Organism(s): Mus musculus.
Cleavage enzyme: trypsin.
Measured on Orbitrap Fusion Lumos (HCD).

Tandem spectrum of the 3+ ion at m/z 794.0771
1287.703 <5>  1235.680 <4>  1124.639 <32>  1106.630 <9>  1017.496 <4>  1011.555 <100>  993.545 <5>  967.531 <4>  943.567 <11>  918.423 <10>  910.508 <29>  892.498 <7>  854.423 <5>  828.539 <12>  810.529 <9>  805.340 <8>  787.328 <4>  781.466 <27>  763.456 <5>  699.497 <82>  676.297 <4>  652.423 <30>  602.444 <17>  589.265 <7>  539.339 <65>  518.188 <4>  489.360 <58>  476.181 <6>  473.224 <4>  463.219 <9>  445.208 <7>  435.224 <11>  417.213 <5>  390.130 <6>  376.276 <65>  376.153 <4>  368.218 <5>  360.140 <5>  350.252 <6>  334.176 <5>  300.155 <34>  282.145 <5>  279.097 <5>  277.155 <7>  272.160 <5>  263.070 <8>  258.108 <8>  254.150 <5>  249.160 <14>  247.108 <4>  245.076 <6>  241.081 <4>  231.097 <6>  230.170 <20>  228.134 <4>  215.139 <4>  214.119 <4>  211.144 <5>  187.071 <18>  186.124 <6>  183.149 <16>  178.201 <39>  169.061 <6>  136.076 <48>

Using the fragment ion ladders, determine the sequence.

From precursor m/z 794.0771 and charge 3+, the neutral mass comes to 2379.209 Da.

Take water plus a proton (19.018) as the start and read the y series from the C-terminus:
y1 376.276: +357.258 = K(+229.16)
y2 489.360: +113.084 = L/I
y3 602.444: +113.084 = L/I
y4 699.497: +97.053 = P
y5 828.539: +129.042 = E
y6 943.567: +115.028 = D
y7 1106.630: +163.063 = Y
y8 1235.680: +129.050 = E
From the final y ion to the whole peptide (MH+): 1144.54 = an open gap

Series: b; read from: N-terminus; start: a proton (1.007):
b2 214.119: +213.112 = a gap (could be G + R, or N + V, in either order)
b4 476.181: +262.062 = a gap (could be D + M(+15.99), or M + M, in either order)
b5 589.265: +113.084 = L/I
b6 676.297: +87.032 = S
b7 805.340: +129.043 = E
b8 918.423: +113.083 = L/I
b9 1017.496: +99.073 = V

b 1017.496 plus y 1235.680 differs from the neutral mass plus two protons by 128.05 = Q

Together the steps give [213.112][262.062]LSELVQEYDEPLLK[TMT6plex], with each open stretch written as its mass. Mass does not tell L from I, so L stands for either.

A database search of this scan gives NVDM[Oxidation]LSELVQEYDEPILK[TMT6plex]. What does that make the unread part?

Gap 213.112 -> NV (213.111)
Gap 262.062 -> DM[Oxidation] (262.062)
Its calculated mass is 2379.208 Da, and the precursor gives 2379.209.

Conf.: firm, 99%
Matched peaks: 376.276 y1; 489.360 y2; 602.444 y3; 699.497 y4; 350.252 y4++; 828.539 y5; 943.567 y6; 1106.630 y7; 1235.680 y8; 214.119 b2; 476.181 b4; 589.265 b5; 676.297 b6; 805.340 b7; 918.423 b8; 1017.496 b9; 810.529 y5-H2O; 787.328 b7-H2O; 854.423 b8-CH4SO; 186.124 a2; 376.153 internal-DM[Oxidation]L; 136.076 imm. Y; 230.170 tag ion